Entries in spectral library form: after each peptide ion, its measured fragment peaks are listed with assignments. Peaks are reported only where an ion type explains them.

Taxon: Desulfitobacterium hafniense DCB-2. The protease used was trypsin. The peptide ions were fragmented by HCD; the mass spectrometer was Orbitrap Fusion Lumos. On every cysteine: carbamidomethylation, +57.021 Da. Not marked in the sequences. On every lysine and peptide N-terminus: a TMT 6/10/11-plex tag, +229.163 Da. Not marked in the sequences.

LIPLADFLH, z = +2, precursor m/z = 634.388
Mz 110.072, int 4375, assignment immonium H
Mz 120.081, int 3350, assignment immonium F
Mz 156.077, int 10000, assignment y1+
Mz 183.150, int 509, assignment internal IP-CO
Mz 187.072, int 133, assignment internal AD
Mz 211.145, int 569, assignment internal IP
Mz 230.171, int 2705, assignment cleaved tag
Mz 251.151, int 464, assignment y2-H2O+
Mz 269.162, int 969, assignment y2+
Mz 282.183, int 369, assignment internal PLA
Mz 315.261, int 1565, assignment a1+
Mz 334.140, int 152, assignment internal ADF
Mz 343.256, int 5454, assignment b1+
Mz 397.210, int 1417, assignment internal PLAD
Mz 416.231, int 191, assignment y3+
Mz 428.345, int 1305, assignment a2+
Mz 456.340, int 8486, assignment b2+
Mz 544.278, int 217, assignment internal PLADF
Mz 553.392, int 265, assignment b3+
Mz 638.483, int 368, assignment a4+
Mz 657.363, int 263, assignment internal PLADFL
Mz 666.477, int 1729, assignment b4+
Mz 737.513, int 609, assignment b5+
Mz 812.427, int 216, assignment y7+
Mz 852.541, int 6089, assignment b6+
Mz 971.616, int 585, assignment a7+
Mz 999.610, int 1727, assignment b7+
Mz 1084.698, int 262, assignment a8+
Mz 1112.698, int 291, assignment b8+
Certainty: near certain

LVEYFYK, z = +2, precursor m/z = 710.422
Mz 120.081, int 834, assignment immonium F
Mz 136.076, int 643, assignment immonium Y
Mz 230.171, int 10000, assignment cleaved tag
Mz 315.261, int 2379, assignment a1+
Mz 343.256, int 3943, assignment b1+
Mz 376.277, int 2387, assignment y1+
Mz 442.325, int 2291, assignment b2+
Mz 539.342, int 2017, assignment y2+
Mz 571.368, int 2616, assignment b3+
Mz 686.411, int 1467, assignment y3+
Mz 706.435, int 703, assignment a4+
Mz 734.433, int 1433, assignment b4+
Mz 849.474, int 1807, assignment y4+
Mz 853.510, int 634, assignment a5+
Mz 881.500, int 1580, assignment b5+
Mz 978.518, int 1677, assignment y5+
Mz 1044.569, int 659, assignment b6+
Mz 1077.588, int 1420, assignment y6+
Certainty: near certain

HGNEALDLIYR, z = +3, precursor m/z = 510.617
Mz 102.056, int 1085, assignment immonium E
Mz 136.076, int 1226, assignment immonium Y
Mz 158.093, int 847, assignment y1-NH3+
Mz 172.073, int 420, assignment internal GN
Mz 175.120, int 3933, assignment y1+
Mz 184.119, int 2015, assignment b1++
Mz 201.088, int 433, assignment internal EA
Mz 201.125, int 1621, assignment internal LD-CO
Mz 212.630, int 811, assignment b2++
Mz 229.120, int 2013, assignment internal LD
Mz 230.172, int 2150, assignment cleaved tag
Mz 249.161, int 669, assignment internal IY-CO
Mz 269.652, int 8252, assignment b3++
Mz 277.156, int 432, assignment internal IY
Mz 300.157, int 723, assignment internal ALD
Mz 320.177, int 3291, assignment y2-H2O+
Mz 321.158, int 3696, assignment y2-NH3+
Mz 325.169, int 861, assignment b4-H2O++
Mz 325.661, int 3196, assignment b4-NH3++
Mz 334.174, int 8721, assignment b4++
Mz 338.184, int 2388, assignment y2+
Mz 339.237, int 971, assignment a1+
Mz 342.205, int 1658, assignment internal LDL
Mz 361.180, int 1646, assignment b5-NH3++
Mz 367.232, int 3162, assignment b1+
Mz 369.693, int 2896, assignment b5++
Mz 424.254, int 2676, assignment b2+
Mz 434.243, int 787, assignment y3-NH3+
Mz 451.269, int 3542, assignment y3+
Mz 483.749, int 359, assignment b7++
Mz 538.298, int 5322, assignment b3+
Mz 564.354, int 8423, assignment y4+
Mz 639.346, int 2239, assignment a4+
Mz 650.315, int 423, assignment b4-NH3+
Mz 662.356, int 433, assignment y5-NH3+
Mz 667.341, int 5063, assignment b4+
Mz 679.382, int 10000, assignment y5+
Mz 710.384, int 1377, assignment a5+
Mz 721.352, int 747, assignment b5-NH3+
Mz 738.379, int 3740, assignment b5+
Mz 792.466, int 5239, assignment y6+
Mz 863.504, int 1877, assignment y7+
Mz 966.491, int 865, assignment b7+
Mz 992.547, int 321, assignment y8+
Certainty: near certain